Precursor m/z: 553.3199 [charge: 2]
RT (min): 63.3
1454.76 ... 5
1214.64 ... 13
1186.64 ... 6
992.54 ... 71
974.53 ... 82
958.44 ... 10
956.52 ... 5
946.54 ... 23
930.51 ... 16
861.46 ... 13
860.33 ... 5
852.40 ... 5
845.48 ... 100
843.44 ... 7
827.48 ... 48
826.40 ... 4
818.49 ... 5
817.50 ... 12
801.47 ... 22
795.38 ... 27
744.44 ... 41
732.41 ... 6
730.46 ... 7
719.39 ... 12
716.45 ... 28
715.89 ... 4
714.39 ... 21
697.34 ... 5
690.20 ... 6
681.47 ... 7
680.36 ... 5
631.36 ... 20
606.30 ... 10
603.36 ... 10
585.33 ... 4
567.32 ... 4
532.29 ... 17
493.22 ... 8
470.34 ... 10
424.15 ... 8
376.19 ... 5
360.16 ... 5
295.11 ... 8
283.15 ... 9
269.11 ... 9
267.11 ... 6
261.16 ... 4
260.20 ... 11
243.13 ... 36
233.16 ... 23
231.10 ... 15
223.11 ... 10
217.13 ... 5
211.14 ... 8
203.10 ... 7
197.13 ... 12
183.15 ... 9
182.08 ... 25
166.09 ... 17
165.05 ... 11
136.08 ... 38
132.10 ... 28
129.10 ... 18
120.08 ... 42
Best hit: IFDRVLTEL
Probability correct: 99%
Not ruled out: nothing close
Mods: none
Chemical formula: C51H84N12O15
Calculated mass: 1104.6179 Da
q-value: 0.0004
Observed mass: 1104.625 Da
Order not fixed by the main ion series: none
Annotation:
y1	132.10
TE-CO internal	203.10
TE internal	231.10
a2	233.16
y2-H2O	243.13
b2	261.16
b3	376.19
b4	532.29
a5	603.36
b5	631.36
y6	730.46
b6	744.44
a7	817.50
b7-H2O	827.48
b7	845.48
b8-H2O	956.52
b8	974.53
y8	992.54

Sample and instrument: The specimen is from Homo sapiens. The sample: strain: C1R.B*35:01; material: B-lymphoblastoid cells; genotype: transfected with HLA-B*35:01; treatment: uninfected; extract: HLA class I peptides immunopurified with W6/32 antibody; fraction: pool 2. Digestion enzyme: none used. Which instrument? Q Exactive.